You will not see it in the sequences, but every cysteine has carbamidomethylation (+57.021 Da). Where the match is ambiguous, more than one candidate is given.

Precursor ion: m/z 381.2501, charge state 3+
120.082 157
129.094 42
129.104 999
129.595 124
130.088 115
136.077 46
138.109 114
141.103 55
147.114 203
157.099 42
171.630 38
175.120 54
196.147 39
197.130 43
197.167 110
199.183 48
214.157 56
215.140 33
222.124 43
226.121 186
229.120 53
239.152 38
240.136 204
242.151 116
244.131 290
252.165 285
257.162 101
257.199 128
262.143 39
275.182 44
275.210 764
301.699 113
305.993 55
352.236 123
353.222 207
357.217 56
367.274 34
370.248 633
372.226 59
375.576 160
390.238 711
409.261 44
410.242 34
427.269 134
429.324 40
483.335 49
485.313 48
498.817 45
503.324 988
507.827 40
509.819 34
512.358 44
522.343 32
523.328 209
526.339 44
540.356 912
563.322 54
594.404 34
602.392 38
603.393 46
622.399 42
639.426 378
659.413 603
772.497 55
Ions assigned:
y1-18: 129.104
y4: 503.324
b5: 540.356
y2: 275.210
y3: 390.238
b3: 370.248
y6: 659.413
b6: 639.426
internal-DK: 244.131
y4^2+: 252.165
b5-17: 523.328
b3-17: 353.222
b2-17: 240.136
y1: 147.114
prec-17^3+: 375.576
b2-18^2+: 120.082
y2-18: 257.199
y2-17^2+: 129.595
b3-18: 352.236
internal-QI: 242.151
y1-17: 130.088
y2^2+: 138.109
y5^2+: 301.699
b2: 257.162
y3-18: 372.226
internal-IDK: 357.217
internal-QI-28: 214.157
y7: 772.497
internal-ID: 229.120
b4: 483.335
y4-18: 485.313
y9-17^2+: 498.817
a5: 512.358
internal-GV: 157.099
b6-17: 622.399
y5: 602.392
b2-18: 239.152
b5-18: 522.343
Potential peptides:
1. KQILGVIDKK [confident]
Modified residues: none; Theoretical neutral mass: 1140.7230 Da; Precursor mass error: +4.7 ppm; Share of listed intensity explained: 87%; Bond coverage: 8 of 9; Species: Homo sapiens; Precursor neutral mass: 1140.728 Da; Order taken from the database: K1-Q2

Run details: Source organism: Homo sapiens. Fragmented by HCD.